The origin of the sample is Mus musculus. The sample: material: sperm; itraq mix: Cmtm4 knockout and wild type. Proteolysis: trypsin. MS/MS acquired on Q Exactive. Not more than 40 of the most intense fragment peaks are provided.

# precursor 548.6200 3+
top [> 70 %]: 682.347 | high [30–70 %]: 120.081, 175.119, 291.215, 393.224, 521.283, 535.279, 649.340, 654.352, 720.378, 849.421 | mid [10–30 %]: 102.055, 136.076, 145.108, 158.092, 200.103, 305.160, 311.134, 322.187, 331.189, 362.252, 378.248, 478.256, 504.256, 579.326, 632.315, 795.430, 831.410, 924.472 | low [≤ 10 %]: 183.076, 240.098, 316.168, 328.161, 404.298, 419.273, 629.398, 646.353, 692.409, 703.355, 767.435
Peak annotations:
175.119,y1
322.187,y2
393.224,y3
521.283,y4
649.340,y5
720.378,y6
849.421,y7
331.189,b1
478.256,b2
535.279,b3
682.347,b4
795.430,b5
924.472,b6
158.092,y1-17
305.160,y2-17
504.256,y4-17
632.315,y5-17
703.355,y6-17
831.410,y7-18
654.352,a4
767.435,a5
200.103,int AQ
328.161,int AQQ
102.055,immonium E
120.081,immonium F
145.108,tag ion
ID: [+144.1021]-WFGFLEAQQAFR
Chance of being right: 99%
Not ruled out: nothing close
Modified residues: an iTRAQ 4-plex tag on the N-terminus
Elemental formula: C77[13C]3H110N19[15N]O18
Monoisotopic mass: 1642.8378 Da
Cleavages seen: 11 of 11
Source protein: Bifunctional glutamate/proline--tRNA ligase (Eprs1, Q8CGC7)
Taxon: Mus musculus
Observed mass: 1642.838 Da